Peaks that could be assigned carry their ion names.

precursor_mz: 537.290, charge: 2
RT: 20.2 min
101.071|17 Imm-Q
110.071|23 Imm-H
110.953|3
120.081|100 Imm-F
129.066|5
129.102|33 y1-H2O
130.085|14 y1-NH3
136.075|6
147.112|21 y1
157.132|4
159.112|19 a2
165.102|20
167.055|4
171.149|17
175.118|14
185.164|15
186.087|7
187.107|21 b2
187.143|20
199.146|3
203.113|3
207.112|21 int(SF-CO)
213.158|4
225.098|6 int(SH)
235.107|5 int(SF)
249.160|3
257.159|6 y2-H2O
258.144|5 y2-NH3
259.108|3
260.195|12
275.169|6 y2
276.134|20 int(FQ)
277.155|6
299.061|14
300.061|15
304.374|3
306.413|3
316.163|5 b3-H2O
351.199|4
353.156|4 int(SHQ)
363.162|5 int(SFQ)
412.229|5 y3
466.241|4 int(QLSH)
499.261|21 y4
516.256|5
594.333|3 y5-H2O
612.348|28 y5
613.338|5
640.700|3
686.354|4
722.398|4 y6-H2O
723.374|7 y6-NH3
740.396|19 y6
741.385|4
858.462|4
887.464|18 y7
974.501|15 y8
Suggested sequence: VSFQLSHQK [firm, 99%]
Calculated mass: 1072.5665 Da; Matched intensity: 68%; Bonds covered: 8 of 8; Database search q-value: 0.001; Residues whose order the peaks leave open: none

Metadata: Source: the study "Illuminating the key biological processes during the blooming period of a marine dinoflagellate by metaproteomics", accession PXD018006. Sample species: Prorocentrum donghaiense. Sample details: material: cells (field phytoplankton); setting: coastal sea, dinoflagellate bloom area; extract: tryptic peptides, high-pH reversed-phase fraction. Proteins were proteolysed with trypsin. The spectra come from Q Exactive HF, and fragmentation was by HCD.